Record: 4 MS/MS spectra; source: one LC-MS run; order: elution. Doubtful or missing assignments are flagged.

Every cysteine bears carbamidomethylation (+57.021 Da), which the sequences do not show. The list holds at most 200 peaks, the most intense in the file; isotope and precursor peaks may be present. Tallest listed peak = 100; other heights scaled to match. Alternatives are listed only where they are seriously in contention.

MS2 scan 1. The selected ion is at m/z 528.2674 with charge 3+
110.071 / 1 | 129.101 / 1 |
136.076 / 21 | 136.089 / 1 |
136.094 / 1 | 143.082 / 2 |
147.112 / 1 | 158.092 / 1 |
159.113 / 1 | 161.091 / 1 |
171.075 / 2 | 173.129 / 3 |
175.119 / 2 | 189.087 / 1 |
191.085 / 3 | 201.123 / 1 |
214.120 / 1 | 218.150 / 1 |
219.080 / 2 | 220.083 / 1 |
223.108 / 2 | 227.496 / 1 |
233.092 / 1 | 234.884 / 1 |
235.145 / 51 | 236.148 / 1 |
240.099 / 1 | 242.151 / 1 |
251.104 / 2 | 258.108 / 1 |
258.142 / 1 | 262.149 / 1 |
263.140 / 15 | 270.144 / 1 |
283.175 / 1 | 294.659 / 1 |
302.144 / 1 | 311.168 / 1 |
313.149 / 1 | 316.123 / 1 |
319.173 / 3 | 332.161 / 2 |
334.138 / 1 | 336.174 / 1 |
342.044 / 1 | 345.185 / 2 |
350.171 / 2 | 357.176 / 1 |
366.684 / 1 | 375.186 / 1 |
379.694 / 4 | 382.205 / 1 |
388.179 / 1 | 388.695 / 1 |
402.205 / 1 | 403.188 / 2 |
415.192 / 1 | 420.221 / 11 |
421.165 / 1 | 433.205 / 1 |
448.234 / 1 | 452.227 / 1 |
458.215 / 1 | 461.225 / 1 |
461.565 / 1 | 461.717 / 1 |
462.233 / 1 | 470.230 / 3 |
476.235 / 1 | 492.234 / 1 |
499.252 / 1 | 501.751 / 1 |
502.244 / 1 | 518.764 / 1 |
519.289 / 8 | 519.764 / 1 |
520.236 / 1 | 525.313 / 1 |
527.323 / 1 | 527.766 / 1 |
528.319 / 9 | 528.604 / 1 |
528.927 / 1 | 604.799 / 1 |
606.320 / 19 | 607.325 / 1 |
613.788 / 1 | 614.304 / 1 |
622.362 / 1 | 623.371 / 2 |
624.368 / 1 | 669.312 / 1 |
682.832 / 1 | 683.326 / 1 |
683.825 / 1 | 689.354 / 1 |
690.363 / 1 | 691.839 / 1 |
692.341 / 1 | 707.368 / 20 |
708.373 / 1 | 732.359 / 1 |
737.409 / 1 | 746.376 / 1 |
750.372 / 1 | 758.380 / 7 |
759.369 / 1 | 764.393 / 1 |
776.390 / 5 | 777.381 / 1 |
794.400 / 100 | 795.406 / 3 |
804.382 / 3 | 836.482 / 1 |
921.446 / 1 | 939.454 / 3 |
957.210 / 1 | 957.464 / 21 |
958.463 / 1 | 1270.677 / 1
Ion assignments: nothing assigned
Rank 1: none found

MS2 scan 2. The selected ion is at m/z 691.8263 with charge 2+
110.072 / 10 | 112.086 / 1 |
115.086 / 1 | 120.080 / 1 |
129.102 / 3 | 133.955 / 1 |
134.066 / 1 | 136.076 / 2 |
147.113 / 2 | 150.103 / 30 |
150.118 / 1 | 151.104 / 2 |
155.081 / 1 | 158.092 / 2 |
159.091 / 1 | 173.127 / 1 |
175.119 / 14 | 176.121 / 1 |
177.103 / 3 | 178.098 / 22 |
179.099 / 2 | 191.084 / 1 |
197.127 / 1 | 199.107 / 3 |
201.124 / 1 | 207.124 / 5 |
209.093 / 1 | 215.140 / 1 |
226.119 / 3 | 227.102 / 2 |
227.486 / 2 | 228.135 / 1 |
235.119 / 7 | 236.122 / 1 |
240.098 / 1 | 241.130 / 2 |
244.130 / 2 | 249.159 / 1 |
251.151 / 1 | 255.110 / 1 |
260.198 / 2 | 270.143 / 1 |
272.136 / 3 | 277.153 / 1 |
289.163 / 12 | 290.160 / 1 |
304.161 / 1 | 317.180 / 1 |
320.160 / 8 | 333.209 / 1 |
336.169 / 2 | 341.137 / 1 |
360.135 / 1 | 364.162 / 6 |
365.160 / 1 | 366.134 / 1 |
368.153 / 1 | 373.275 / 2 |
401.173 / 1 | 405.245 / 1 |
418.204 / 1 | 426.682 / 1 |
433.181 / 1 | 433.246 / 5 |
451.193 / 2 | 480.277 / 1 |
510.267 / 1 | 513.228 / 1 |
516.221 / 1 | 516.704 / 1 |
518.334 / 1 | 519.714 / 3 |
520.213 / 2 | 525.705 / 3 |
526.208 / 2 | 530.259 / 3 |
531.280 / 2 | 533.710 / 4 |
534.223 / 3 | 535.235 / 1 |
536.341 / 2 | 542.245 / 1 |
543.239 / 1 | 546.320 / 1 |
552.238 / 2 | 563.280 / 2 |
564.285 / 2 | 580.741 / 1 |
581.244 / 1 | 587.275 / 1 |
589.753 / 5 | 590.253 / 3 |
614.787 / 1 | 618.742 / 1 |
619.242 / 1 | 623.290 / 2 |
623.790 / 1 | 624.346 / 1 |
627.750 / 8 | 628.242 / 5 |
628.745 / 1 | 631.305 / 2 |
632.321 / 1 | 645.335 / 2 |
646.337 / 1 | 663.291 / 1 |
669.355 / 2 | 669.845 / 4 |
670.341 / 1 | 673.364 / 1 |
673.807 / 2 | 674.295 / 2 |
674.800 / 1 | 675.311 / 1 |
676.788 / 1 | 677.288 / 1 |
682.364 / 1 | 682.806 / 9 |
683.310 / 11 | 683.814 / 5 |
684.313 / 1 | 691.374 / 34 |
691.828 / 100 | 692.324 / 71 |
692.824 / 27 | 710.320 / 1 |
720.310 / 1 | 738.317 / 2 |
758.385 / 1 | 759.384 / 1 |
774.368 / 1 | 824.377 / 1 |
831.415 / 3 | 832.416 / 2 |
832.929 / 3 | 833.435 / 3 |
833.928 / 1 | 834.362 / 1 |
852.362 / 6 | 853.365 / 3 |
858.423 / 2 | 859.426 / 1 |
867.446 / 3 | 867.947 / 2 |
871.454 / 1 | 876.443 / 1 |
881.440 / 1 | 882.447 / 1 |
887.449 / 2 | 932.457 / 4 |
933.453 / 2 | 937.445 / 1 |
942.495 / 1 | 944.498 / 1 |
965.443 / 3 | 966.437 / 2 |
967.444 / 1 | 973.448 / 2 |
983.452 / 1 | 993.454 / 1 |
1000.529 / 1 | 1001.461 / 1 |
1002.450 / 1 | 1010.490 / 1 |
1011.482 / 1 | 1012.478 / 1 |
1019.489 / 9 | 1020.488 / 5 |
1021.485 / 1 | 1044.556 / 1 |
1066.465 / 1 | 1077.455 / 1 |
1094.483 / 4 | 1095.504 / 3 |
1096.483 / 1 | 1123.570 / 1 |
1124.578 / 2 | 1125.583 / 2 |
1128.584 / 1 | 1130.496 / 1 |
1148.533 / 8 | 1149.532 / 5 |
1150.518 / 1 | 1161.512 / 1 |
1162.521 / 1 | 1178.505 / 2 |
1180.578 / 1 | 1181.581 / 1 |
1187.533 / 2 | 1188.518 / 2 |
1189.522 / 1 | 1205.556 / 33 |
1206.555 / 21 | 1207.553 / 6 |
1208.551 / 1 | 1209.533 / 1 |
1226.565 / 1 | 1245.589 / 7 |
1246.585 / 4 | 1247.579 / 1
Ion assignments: nothing assigned
Rank 1: no peptide assigned

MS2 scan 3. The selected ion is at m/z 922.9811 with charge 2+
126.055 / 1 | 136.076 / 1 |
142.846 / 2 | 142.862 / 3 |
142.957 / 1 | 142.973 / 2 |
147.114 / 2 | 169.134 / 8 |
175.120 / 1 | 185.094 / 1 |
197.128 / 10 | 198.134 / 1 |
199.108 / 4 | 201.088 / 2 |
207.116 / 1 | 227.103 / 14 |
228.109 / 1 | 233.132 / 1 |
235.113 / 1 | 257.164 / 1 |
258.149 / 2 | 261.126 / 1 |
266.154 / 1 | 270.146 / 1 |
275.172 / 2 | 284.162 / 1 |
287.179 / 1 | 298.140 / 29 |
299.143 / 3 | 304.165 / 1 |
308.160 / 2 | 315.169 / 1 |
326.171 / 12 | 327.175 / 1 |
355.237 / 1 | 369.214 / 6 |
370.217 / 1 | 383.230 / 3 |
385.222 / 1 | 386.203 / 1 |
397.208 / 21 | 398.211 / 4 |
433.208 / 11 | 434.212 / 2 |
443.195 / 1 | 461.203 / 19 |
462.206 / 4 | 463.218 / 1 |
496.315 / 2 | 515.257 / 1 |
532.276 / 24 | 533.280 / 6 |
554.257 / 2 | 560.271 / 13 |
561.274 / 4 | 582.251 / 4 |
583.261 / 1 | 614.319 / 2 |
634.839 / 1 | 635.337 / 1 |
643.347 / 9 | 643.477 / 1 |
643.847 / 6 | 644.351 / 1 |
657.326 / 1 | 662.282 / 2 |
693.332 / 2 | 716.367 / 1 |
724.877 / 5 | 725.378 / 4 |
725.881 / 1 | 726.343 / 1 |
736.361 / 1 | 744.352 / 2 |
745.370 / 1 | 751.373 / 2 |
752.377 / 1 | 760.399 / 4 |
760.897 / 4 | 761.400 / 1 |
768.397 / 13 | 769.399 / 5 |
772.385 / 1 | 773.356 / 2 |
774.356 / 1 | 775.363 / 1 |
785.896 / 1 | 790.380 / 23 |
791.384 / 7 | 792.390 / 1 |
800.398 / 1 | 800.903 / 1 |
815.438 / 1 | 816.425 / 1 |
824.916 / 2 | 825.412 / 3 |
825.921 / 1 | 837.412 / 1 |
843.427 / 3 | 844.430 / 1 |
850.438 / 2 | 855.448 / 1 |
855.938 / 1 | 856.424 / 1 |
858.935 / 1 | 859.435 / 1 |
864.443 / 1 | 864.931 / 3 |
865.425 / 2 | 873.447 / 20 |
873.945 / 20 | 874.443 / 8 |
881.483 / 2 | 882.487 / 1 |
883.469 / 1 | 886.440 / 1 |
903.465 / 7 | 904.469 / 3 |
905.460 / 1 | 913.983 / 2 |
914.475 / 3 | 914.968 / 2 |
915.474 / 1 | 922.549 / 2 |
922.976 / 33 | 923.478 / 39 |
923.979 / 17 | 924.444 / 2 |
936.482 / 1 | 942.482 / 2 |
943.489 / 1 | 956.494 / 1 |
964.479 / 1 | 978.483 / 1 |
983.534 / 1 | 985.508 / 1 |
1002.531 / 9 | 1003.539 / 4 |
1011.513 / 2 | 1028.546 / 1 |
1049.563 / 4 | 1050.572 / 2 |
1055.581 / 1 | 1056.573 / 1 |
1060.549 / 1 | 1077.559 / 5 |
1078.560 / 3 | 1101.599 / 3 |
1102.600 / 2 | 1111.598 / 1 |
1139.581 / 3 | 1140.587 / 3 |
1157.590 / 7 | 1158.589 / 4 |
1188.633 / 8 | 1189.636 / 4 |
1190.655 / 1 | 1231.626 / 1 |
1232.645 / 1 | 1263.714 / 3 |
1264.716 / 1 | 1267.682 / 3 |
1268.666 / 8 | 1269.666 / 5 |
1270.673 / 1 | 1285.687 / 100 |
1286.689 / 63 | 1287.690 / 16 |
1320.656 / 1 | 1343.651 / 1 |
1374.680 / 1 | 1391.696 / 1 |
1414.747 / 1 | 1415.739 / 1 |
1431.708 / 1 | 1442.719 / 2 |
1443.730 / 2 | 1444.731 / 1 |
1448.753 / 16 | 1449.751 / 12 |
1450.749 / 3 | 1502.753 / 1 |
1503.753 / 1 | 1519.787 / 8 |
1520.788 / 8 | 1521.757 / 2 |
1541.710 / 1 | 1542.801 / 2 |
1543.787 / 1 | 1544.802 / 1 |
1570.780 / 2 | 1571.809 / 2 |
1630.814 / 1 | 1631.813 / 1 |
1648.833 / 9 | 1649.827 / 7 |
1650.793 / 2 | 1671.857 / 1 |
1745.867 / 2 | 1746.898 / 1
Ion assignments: nothing assigned
Rank 1: no reliable match

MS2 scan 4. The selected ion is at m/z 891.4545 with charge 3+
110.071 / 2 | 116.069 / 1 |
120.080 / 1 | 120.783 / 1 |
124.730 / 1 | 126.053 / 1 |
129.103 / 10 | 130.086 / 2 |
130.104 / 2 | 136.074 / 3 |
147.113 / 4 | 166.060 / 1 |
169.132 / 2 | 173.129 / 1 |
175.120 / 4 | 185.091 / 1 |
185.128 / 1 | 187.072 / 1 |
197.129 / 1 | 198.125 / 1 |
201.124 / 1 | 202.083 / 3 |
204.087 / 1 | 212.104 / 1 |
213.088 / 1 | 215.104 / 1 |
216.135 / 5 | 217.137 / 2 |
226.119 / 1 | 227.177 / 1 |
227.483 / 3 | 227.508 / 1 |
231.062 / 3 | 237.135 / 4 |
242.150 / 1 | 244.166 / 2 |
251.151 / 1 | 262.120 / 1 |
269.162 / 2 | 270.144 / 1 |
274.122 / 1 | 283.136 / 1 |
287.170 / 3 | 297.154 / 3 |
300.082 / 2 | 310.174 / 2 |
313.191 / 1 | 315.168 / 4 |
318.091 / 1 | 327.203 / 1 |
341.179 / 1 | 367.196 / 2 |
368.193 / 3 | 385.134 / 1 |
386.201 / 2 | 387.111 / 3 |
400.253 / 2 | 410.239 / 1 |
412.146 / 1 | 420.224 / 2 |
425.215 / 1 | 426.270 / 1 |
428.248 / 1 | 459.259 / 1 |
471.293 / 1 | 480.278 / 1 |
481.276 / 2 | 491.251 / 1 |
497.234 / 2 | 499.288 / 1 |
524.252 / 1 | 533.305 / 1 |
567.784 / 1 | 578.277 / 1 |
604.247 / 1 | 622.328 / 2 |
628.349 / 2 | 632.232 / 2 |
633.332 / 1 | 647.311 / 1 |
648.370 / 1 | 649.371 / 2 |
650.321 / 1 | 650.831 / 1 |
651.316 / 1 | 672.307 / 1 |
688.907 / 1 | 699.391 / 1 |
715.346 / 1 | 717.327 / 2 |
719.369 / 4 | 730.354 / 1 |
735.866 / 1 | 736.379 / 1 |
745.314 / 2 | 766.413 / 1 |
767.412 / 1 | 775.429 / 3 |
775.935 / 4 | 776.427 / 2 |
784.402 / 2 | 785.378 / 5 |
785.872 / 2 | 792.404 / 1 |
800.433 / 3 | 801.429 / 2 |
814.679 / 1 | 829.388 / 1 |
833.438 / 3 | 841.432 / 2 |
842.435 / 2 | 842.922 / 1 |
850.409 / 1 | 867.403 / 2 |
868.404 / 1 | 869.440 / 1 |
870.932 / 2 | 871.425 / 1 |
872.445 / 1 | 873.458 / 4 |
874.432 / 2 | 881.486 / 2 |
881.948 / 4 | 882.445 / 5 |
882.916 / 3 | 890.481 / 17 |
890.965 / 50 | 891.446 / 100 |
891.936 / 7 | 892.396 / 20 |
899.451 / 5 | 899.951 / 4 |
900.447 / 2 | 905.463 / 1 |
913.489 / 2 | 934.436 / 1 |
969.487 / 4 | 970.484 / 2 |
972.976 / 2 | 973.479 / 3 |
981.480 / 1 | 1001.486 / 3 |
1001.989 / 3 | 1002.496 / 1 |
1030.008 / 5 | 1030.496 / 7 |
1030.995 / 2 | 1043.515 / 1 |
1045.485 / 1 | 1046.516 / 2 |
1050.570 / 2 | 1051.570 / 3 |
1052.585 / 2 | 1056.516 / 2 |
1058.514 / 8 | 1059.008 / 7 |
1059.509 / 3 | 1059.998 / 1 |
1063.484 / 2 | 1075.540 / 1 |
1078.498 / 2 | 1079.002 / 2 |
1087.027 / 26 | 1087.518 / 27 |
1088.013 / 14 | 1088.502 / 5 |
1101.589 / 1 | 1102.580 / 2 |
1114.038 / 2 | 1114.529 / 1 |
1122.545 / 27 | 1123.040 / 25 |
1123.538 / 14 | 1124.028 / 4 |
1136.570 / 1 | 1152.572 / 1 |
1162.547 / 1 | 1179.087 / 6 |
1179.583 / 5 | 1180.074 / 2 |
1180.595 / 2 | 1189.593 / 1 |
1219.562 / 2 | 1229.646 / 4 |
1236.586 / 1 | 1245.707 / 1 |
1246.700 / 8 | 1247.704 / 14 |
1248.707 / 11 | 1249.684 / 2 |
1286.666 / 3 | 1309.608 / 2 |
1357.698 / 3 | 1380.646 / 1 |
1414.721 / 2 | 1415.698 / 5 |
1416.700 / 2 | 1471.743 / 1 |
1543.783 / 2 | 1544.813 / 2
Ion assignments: 120.080 -> imm(F); 136.074 -> imm(Y); 175.120 -> y1; 202.083 -> b3; 242.150 -> internal LAG; 262.120 -> internal GGF; 287.170 -> a4; 297.154 -> b4-H2O; 315.168 -> b4; 410.239 -> b5-H2O; 420.224 -> y4; 428.248 -> b5; 471.293 -> a6; 481.276 -> b6-H2O; 491.251 -> y5; 499.288 -> b6; 842.435 -> y18++; 870.932 -> y19++; 874.432 -> b11; 899.451 -> y20++; 899.951 -> y20++ isotope; 900.447 -> y20++ 2nd isotope; 972.976 -> y21++; 973.479 -> y21++ isotope; 1001.486 -> y22++; 1001.989 -> y22++ isotope; 1002.496 -> y22++ 2nd isotope; 1030.008 -> y23++; 1058.514 -> y24++; 1059.008 -> y24++ isotope; 1059.509 -> y24++ 2nd isotope; 1075.540 -> y11-NH3; 1078.498 -> y25-NH3++; 1079.002 -> y25-NH3++ isotope; 1087.027 -> y25++; 1114.038 -> y26-NH3++; 1122.545 -> y26++; 1123.040 -> y26++ isotope; 1123.538 -> y26++ 2nd isotope; 1179.087 -> y27++; 1179.583 -> y27++ isotope; 1180.074 -> y27++ 2nd isotope; 1189.593 -> y13-NH3
Rank 1: GGSLLAGGGGFGGGSLYGGGGSRTISASSAR selected as M+1 (confidence 0.90)
Elemental formula: C111H179N37O40; Theoretical neutral mass: 2670.3110 Da; Bond coverage: 14 of 30; Protein's organism: Bos taurus

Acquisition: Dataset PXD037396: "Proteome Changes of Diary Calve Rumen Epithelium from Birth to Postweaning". The biological material was derived from Bos taurus. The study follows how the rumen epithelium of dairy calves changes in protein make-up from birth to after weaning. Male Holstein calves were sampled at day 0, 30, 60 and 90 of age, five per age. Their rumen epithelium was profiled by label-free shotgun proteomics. Sample details: strain: Holstein; material: rumen epithelium. Proteins were digested with trypsin. For these measurements the instrument was Q Exactive HF and fragmentation was done by HCD.